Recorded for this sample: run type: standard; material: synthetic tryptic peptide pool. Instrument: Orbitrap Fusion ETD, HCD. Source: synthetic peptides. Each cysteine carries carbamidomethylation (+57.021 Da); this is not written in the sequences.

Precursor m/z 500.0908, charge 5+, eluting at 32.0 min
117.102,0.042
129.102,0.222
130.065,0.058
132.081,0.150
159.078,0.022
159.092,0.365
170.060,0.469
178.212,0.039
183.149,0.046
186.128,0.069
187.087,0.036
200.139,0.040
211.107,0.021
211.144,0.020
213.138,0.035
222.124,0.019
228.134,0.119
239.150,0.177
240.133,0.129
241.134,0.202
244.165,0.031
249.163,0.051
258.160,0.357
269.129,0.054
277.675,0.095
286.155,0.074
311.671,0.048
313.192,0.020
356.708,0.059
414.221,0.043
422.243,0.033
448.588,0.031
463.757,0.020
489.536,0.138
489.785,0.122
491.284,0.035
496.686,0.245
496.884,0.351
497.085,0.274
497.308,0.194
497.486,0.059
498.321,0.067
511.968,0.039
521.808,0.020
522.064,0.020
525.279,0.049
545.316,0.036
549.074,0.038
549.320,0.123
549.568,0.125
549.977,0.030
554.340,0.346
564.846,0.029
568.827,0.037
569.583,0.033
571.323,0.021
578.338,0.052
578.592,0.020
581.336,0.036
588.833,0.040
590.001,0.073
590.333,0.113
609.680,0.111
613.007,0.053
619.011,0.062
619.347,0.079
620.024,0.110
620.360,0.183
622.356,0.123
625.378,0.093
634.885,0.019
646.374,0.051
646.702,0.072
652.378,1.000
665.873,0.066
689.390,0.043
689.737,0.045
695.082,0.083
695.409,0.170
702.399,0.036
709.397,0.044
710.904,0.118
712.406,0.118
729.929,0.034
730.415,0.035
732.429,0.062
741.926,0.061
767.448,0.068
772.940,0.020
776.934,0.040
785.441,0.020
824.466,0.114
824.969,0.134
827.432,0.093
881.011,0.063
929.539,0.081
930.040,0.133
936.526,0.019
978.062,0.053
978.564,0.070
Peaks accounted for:
129.102: y1-H2O
159.078: internal SA
159.092: imm. W
183.149: internal PL-CO
200.139: internal VQ-CO
211.144: internal PL
228.134: internal VQ
244.165: y2
249.163: y4 2+
258.160: a2
277.675: y5 2+
286.155: b2
311.671: b5-NH3 2+
313.192: y6 2+
356.708: y7 2+
422.243: internal PPLN
463.757: y9 2+
496.686: p-NH3 5+
496.884: p-NH3 5+ isotope
497.085: p-NH3 5+ 2nd isotope
511.968: y14 3+
525.279: b4-NH3
549.977: y15 3+
554.340: y5
568.827: y11 2+
620.024: y17 3+
620.360: y17 3+ isotope
625.378: y6
652.378: y18 3+
695.082: y19 3+
695.409: y19 3+ isotope
702.399: y13-NH3 2+
710.904: y13 2+
712.406: y7
767.448: y14 2+
824.466: y15 2+
824.969: y15 2+ isotope
827.432: y8
881.011: y16 2+
929.539: y17 2+
930.040: y17 2+ isotope
936.526: b16 2+
978.062: y18 2+
978.564: y18 2+ isotope
Best hit: WVQKPPLNIQRPLVDSAGPRPK (confidence 0.99)
Modified residues: none; Cleavages seen: 16 of 21; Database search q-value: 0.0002